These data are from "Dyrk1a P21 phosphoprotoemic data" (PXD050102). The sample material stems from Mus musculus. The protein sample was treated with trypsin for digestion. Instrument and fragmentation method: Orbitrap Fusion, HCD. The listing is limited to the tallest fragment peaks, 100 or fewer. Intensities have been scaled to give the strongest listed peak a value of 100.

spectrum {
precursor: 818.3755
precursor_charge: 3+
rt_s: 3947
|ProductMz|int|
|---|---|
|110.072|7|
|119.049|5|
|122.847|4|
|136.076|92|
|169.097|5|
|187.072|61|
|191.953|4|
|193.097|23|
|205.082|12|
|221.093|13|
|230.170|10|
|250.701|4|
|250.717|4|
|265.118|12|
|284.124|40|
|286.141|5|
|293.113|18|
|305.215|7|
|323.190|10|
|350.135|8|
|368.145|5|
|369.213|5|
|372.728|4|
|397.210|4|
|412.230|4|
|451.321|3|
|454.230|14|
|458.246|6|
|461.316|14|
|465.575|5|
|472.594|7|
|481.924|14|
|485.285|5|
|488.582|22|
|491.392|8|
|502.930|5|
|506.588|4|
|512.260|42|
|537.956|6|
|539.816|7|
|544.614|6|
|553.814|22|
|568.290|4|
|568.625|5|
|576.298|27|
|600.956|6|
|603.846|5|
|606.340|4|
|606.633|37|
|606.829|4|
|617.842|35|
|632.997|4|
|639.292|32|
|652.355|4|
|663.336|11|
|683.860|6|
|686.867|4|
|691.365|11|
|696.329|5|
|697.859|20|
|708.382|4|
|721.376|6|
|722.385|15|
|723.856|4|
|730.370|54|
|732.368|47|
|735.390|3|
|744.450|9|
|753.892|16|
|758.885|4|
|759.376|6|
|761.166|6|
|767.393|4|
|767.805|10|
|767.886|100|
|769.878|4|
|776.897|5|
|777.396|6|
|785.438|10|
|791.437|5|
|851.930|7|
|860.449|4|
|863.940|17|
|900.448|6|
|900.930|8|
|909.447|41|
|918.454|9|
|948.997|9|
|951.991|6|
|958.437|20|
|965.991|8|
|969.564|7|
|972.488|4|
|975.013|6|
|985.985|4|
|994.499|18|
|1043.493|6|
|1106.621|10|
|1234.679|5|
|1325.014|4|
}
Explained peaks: 767.886 b10-H3PO4^2+, 136.076 imm Y, 187.072 y2-H2O, 732.368 b9-H3PO4^2+, 909.447 b13-H3PO4^2+, 284.124 int(PAD), 617.842 b7^2+, 193.097 int(GY-CO), 553.814 b6^2+, 958.437 b13^2+, 697.859 b8^2+, 293.113 int(YE), 994.499 b15-H3PO4^2+, 454.230 int(PADLG), 461.316 b1, 221.093 int(GY), 205.082 y2, 265.118 int(YE-CO), 1106.621 b6, 744.450 b3, 900.930 b12^2+, 350.135 y3-H2O, 965.991 b14-H3PO4^2+, 305.215 tag ion, 851.930 b12-H3PO4^2+, 110.072 imm H, 969.564 b5, 1043.493 b15^2+, 286.141 int(DLG), 368.145 y3, 1234.679 b7, 485.285 b5^2+, 169.097 int(AP), 372.728 b3^2+, 397.210 int(PADL)
Suggested sequence: [TMTpro]-RPWPQHQC[Carbamidomethyl]S[Phospho]APADLGYEG
Probability correct: 0.99
Alternative assignments: n/a
Formula: C98[13C]7H155N28[15N]2O34PS
Calculated mass: 2452.0956 Da
Matched intensity: 55%
Backbone bonds with an ion: 10 of 17
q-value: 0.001
Protein match: Protein phosphatase 1E (Ppm1e, Q80TL0)
Measured neutral mass: 2452.105 Da
Specificity: one end was not made by the enzyme